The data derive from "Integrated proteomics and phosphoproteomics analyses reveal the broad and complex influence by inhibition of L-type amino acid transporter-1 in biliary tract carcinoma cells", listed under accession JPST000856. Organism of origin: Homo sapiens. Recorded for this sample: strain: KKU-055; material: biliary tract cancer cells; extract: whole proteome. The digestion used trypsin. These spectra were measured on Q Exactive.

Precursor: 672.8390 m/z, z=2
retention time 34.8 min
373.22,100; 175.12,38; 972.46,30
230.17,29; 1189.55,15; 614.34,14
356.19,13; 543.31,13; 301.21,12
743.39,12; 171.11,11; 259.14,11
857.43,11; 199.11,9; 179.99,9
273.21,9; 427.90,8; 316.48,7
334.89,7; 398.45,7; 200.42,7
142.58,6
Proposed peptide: [+229.1629]-ANQAENDPTR
Confidence: 99%
Next best: n/a
Mods: a TMT 6/10/11-plex tag on the N-terminus
Molecular formula: C51[13C]4H90N17[15N]O21
Intensity explained: 82%
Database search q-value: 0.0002
From protein: Nuclear receptor corepressor 1 (NCOR1, O75376)
Protein positions: 1999-2008
Species: Homo sapiens
Observed mass: 1343.663 Da
Residues whose order the peaks leave open: N2-Q3, P8-T9
Assigned peaks:
373.22,100 = y3; 175.12,38 = y1; 972.46,30 = b7
230.17,29 = intact tag; 1189.55,15 = unassigned; 614.34,14 = b4
356.19,13 = y3-NH3; 543.31,13 = b3; 301.21,12 = b1
743.39,12 = b5; 171.11,11 = int(PT-CO); 259.14,11 = y2-NH3
857.43,11 = b6; 199.11,9 = int(PT); 179.99,9 = unassigned
273.21,9 = a1; 427.90,8 = unassigned; 316.48,7 = unassigned
334.89,7 = unassigned; 398.45,7 = unassigned; 200.42,7 = unassigned
142.58,6 = unassigned